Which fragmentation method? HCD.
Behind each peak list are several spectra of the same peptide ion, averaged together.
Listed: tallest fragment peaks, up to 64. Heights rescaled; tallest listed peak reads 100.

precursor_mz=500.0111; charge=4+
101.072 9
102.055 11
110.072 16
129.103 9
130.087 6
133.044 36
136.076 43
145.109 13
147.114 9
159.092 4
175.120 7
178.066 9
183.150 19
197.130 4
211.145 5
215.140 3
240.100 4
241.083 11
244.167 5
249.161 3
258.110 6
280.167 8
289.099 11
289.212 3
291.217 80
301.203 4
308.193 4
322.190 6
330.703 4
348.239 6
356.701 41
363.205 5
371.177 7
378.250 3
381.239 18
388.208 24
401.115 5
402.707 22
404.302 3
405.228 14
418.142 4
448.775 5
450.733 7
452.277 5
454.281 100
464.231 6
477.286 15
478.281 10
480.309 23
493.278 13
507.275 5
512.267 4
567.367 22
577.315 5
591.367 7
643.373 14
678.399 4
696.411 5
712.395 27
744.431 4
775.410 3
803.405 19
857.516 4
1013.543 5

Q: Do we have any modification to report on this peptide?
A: Yes, the peptide is modified: an iTRAQ 4-plex tag on the N-terminus, carbamidomethylation on C5, carbamidomethylation on C8 and an iTRAQ 4-plex tag on K13.

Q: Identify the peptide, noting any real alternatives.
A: [iTRAQ4plex]-VHVYC[Carbamidomethyl]PLC[Carbamidomethyl]QEIYK[iTRAQ4plex]
Posterior probability: 99%

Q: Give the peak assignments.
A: immonium Q = 101.07 | immonium E = 102.06 | immonium H = 110.07 | immonium C(cam) = 133.04 | immonium Y = 136.08 | cleaved tag = 145.11 | PL-CO internal = 183.15 | PL internal = 211.15 | QE-H2O internal = 240.10 | QE internal = 258.11 | C[Carbamidomethyl]Q internal = 289.10 | y1+ = 291.22 | b4++ = 322.19 | C[Carbamidomethyl]PL internal = 371.18 | b2+ = 381.24 | C[Carbamidomethyl]QE internal = 418.14 | b6++ = 450.73 | y2+ = 454.28 | b3+ = 480.31 | b7++ = 507.28 | y3+ = 567.37 | b4+ = 643.37 | y4-H2O+ = 678.40 | y4+ = 696.41 | a5+ = 775.41 | b5+ = 803.41 | b7+ = 1013.54

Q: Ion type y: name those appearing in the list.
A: y1, y2, y3 and y4.

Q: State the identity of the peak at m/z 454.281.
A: The identity of the m/z 454.281 peak is y2+: the last 2 residues (YK), charge 1+.